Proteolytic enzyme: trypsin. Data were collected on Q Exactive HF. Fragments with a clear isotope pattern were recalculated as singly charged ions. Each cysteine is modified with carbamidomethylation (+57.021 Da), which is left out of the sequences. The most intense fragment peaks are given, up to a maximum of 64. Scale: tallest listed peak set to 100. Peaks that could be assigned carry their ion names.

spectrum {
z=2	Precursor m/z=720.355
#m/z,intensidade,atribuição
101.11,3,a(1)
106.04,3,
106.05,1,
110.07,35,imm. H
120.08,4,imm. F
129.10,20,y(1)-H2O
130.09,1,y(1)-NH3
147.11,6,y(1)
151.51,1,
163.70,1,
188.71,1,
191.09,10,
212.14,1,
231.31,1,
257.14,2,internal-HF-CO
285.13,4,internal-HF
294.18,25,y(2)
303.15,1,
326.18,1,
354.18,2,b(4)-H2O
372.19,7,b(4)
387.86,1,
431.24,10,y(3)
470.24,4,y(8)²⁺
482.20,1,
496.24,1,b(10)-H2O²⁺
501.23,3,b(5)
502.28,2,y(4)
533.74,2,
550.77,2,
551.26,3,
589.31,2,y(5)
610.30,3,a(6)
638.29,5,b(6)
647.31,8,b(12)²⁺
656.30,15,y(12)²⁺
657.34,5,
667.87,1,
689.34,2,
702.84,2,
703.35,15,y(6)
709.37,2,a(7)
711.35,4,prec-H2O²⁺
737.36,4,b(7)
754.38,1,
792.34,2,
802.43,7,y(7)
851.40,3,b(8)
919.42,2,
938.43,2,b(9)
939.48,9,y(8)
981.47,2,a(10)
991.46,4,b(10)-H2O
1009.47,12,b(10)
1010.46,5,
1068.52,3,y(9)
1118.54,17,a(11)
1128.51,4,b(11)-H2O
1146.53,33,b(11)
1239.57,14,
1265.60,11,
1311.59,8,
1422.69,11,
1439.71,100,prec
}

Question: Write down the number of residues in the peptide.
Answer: Number of residues: 13.

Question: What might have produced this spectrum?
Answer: KAGDEHVNSAHFK
Chance of being right: 99%